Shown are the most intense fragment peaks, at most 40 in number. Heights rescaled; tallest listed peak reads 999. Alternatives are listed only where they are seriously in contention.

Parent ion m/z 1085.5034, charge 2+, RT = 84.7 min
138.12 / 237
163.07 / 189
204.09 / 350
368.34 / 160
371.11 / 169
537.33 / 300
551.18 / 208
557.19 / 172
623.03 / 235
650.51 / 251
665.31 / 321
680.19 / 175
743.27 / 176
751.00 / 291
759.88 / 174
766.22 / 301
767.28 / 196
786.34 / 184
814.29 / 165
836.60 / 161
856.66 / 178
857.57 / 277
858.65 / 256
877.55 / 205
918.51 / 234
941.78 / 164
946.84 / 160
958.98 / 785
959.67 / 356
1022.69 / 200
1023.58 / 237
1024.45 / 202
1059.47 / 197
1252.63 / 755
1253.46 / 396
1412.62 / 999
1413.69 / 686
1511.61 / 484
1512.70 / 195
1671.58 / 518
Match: GITNLC[Carbamidomethyl]VC[Carbamidomethyl]GGDGSLTGANTFR (very likely)
Chemical formula: C88H144N28O32S2
Calculated monoisotopic mass: 2168.9943 Da
Cleavages seen: 8 of 20
Species: Danio rerio
Measured neutral mass: 2168.992 Da
Ion assignments:
368.34 b(4)-H2O
537.33 y(4)
665.31 y(6)
766.22 y(7)
836.60 y(16)++
918.51 b(8)
1023.58 y(10)
1252.63 y(13)
1253.46 y(13) 13C
1412.62 y(14)
1413.69 y(14) 13C
1511.61 y(15)
1512.70 y(15) 13C
1671.58 y(16)

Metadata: The specimen is from Danio rerio. Sample conditions: material: extracellular vesicles. Protein cleavage by trypsin. Fragmentation was carried out by HCD, with LTQ Orbitrap as the instrument. Fragments were measured at unit resolution, so match them within 0.5 m/z.